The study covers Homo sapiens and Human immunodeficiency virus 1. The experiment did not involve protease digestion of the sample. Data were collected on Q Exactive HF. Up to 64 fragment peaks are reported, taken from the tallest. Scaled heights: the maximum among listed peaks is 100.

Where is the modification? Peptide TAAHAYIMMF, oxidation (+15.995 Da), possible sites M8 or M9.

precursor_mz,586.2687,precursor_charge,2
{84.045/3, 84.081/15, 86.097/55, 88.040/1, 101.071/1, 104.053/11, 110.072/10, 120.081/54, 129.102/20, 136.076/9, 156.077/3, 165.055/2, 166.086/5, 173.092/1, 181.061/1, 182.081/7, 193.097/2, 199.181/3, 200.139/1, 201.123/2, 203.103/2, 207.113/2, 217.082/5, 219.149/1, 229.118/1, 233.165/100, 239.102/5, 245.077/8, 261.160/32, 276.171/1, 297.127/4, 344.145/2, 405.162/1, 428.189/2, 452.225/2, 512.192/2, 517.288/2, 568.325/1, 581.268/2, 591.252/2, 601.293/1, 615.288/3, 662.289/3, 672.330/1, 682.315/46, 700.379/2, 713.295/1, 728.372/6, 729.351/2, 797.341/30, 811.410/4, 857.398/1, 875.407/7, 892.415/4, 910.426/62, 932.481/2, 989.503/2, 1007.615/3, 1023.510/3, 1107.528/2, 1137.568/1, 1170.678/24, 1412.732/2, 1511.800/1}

Localization to M8 is in line with y2+ at 297.127 and b8+ at 875.407; localization to M9 is not. The modification lies on M8, hence TAAHAYIM(ox)MF.

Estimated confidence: 0.99
Annotated peaks: imm L/I at 86.097 | imm F at 120.081 | imm M at 104.053 | imm H at 110.072 | imm Y at 136.076 | b8+ at 875.407 | b7+ at 728.372 | y1+ at 166.086 | y2+ at 297.127 | b8-CH4SO+ at 811.410 | b6+ at 615.288 | b5+ at 452.225 | a7+ at 700.379 | b8-H2O+ at 857.398 | b2+ at 173.092
Likely interfering peptide: FIIDTRDAGY, 2+, precursor 585.79. Ions: y1+ at 182.081 | y2+ at 239.102 | b2+ at 261.160 | y5+ at 581.268 | y6+ at 682.315 | y7+ at 797.341 | y8+ at 910.426 | b8+ at 932.481 | b9+ at 989.503 | y9+ at 1023.510